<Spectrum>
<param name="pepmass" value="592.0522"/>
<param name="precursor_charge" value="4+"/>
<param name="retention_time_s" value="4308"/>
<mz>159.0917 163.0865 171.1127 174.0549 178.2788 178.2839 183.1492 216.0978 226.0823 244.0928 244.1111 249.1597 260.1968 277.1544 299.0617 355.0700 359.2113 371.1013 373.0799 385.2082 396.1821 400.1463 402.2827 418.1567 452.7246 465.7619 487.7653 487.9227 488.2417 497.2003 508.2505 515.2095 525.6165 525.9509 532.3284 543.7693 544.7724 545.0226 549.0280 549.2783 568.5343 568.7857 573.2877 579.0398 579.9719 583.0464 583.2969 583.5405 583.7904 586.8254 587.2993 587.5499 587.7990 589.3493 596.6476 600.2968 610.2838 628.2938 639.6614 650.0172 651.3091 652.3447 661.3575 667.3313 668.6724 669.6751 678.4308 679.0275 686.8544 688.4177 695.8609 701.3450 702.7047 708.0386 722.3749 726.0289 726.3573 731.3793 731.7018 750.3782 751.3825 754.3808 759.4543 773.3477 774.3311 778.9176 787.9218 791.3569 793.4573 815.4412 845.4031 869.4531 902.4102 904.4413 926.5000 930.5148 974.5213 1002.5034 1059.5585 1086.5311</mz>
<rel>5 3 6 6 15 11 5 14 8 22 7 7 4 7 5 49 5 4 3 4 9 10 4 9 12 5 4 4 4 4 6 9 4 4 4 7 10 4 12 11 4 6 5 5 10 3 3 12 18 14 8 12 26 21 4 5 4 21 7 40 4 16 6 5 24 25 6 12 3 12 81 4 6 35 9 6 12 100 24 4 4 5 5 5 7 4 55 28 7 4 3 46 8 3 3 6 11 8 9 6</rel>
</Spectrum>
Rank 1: NESSPIYLASMLEHDYLVRK
How sure: 0.99
Modified residues: none; Backbone bonds with an ion: 15 of 19; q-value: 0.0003; Source protein: Uncharacterized lipoprotein YerH (yerH, O34629); Taxon: Bacillus subtilis; Observed mass: 2364.180 Da; Residues the ladder does not order: N1-E2, Y16-L17, V18-K20
Matched peaks: 402.2827 y3+, 678.4308 y5+, 793.4573 y6+, 930.5148 y7+, 465.7619 y7++, 1059.5585 y8+, 586.8254 y9++, 652.3447 y10++, 695.8609 y11++, 731.3793 y12++, 487.9227 y12+++, 787.9218 y13++, 525.6165 y13+++, 869.4531 y14++, 579.9719 y14+++, 974.5213 y16++, 650.0172 y16+++, 679.0275 y17+++, 708.0386 y18+++, 244.0928 b2+, 418.1567 b4+, 515.2095 b5+, 628.2938 b6+, 791.3569 b7+, 904.4413 b8+, 686.8544 y11-H2O++, 722.3749 y12-H2O++, 778.9176 y13-H2O++, 226.0823 b2-H2O+, 400.1463 b4-H2O+, 497.2003 b5-H2O+, 610.2838 b6-H2O+, 773.3477 b7-H2O+, 774.3311 b7-NH3+, 216.0978 a2+, 600.2968 a6+, 587.5499 precursor-H2O++++, 587.7990 precursor-NH3++++, 249.1597 IY-CO internal, 277.1544 IY internal, 385.2082 SSPI internal, 532.3284 YLVR internal, 525.9509 y13+++ isotope

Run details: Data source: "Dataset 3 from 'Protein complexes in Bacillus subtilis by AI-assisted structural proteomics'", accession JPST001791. Derived from Bacillus subtilis subsp. subtilis str. 168. The sample: strain: 168; material: cells, soluble proteome; treatment: in-cell crosslinking with DSSO; extract: crosslinked peptides enriched by cation exchange and size exclusion chromatography. Enzymatic digestion was performed using trypsin. Note that the instrument was Orbitrap Fusion Lumos.